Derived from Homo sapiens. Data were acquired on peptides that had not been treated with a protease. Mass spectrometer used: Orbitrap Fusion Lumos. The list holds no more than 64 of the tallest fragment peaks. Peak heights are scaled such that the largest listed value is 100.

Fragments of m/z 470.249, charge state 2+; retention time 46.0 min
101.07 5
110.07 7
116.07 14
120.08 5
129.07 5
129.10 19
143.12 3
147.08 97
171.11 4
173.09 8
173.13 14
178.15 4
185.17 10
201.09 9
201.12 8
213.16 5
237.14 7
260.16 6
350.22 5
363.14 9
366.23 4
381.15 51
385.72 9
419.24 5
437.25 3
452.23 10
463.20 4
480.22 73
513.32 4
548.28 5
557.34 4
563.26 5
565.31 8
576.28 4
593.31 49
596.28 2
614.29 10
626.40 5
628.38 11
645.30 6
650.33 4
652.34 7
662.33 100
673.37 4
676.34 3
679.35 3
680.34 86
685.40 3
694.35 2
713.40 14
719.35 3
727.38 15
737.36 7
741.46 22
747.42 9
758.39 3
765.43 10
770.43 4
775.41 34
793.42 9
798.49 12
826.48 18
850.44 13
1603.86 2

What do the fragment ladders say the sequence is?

Given a precursor m/z of 470.249 and a charge of 2+, the neutral mass equals 938.483 Da.

b ions in order from the N-terminus, measured from a proton (1.007):
b? 381.15: +380.14 = residues left unassigned
b? 480.22: +99.07 = V
b? 593.31: +113.09 = L/I
b? 680.34: +87.03 = S
b? 793.42: +113.08 = L/I
b? 850.44: +57.02 = G
MH+ minus water minus the last b ion: 71.04 = A

So far the sequence reads [380.14 Da]VLSLGA, with masses in place of the unread parts. L stands for leucine or isoleucine, which have the same mass.

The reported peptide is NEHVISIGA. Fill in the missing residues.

NEH weighs 380.144, for the gap of 380.14.
The whole peptide comes to 938.482 Da, against 938.483 measured.

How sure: near certain, 99%
Assignments:
* 662.33 = b6-H2O+
* 147.08 = y2+
* 680.34 = b6+
* 480.22 = b4+
* 381.15 = b3+
* 593.31 = b5+
* 775.41 = b7-H2O+
* 173.13 = int. IS-CO
* 850.44 = b8+
* 185.17 = int. VI-CO
* 452.23 = a4+
* 765.43 = a7+
* 793.42 = b7+
* 363.14 = b3-H2O+
* 201.12 = int. IS
* 565.31 = a5+
* 652.34 = a6+
* 110.07 = imm H
* 237.14 = int. HV
* 260.16 = y3+
* 350.22 = int. HVI
* 129.07 = y2-H2O+
* 213.16 = int. VI
* 171.11 = int. IG
* 463.20 = b4-NH3+
* 576.28 = b5-NH3+
* 437.25 = int. HVIS
* 143.12 = int. IG-CO